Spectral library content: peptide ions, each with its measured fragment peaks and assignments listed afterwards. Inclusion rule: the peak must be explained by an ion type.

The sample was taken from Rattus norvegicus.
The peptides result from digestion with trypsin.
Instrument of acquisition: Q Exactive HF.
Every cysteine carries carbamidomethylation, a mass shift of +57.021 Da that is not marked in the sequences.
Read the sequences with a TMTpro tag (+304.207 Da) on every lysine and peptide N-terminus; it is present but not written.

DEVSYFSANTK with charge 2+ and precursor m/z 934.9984
305.214	7	intact tag
420.241	14	b(1)
451.320	13	y(1)
549.284	18	b(2)
552.367	11	y(2)
620.357	6	a(3)
648.352	17	b(3)
666.410	14	y(3)
735.384	17	b(4)
737.447	11	y(4)
824.479	19	y(5)
870.452	7	a(5)
880.436	7	b(5)-H2O
898.446	15	b(5)
925.992	7	precursor-H2O^2
971.548	14	y(6)
1045.516	18	b(6)
1114.538	4	b(7)-H2O
1132.547	11	b(7)
1134.611	9	y(7)
1185.573	6	b(8)-H2O
1203.580	7	b(8)
1221.643	14	y(8)
1317.627	9	b(9)
1320.712	5	y(9)
1418.674	5	b(10)
1449.753	5	y(10)
1868.987	100	precursor
Posterior probability: 0.99

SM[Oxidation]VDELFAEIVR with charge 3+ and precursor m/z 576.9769
120.081	51	imm. F
175.119	20	y(1)
191.118	5	internal FA-CO
201.087	5	internal AE
215.102	6	internal VD
219.113	6	internal FA
245.077	13	internal DE
257.161	7	y(2)-NH3
314.171	4	internal AEI
348.155	9	internal FAE
387.271	14	y(3)
392.246	15	b(1)
475.283	6	b(2)-CH4SO
516.314	23	y(4)
521.271	21	b(2)-H2O
539.282	58	b(2)
587.351	60	y(5)
610.355	10	a(3)
638.350	22	b(3)
689.378	21	b(4)-CH4SO
734.419	100	y(6)
753.377	34	b(4)
818.421	18	b(5)-CH4SO
847.503	28	y(7)
854.425	6	a(5)
882.419	57	b(5)
958.535	6	y(8)-H2O
976.547	17	y(8)
995.503	12	b(6)
1091.573	11	y(9)
Posterior probability: 0.99

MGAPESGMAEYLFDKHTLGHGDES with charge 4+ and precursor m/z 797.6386
110.071	9	imm. H
120.081	6	imm. F
136.076	10	imm. Y
199.108	6	internal PE-CO
227.103	12	internal PE
305.215	5	intact tag
436.255	7	b(1)
493.277	16	b(2)
536.319	12	a(3)
544.200	8	y(5)
564.314	100	b(3)
601.222	9	y(6)
714.305	5	y(7)
790.409	17	b(5)
815.352	6	y(8)
877.441	8	b(6)
916.451	18	b(7)-H2O
934.463	38	b(7)
952.411	6	y(9)
1065.503	8	b(8)
1384.715	12	y(10)
1499.741	7	y(11)
1646.808	19	y(12)
1759.894	17	y(13)
1904.952	6	y(14)-H2O
1922.957	21	y(14)
2033.990	9	y(15)-H2O
2051.999	18	y(15)
2105.027	6	y(16)-H2O
2123.037	26	y(16)
2311.099	10	y(18)
2398.127	12	y(19)
Posterior probability: 0.99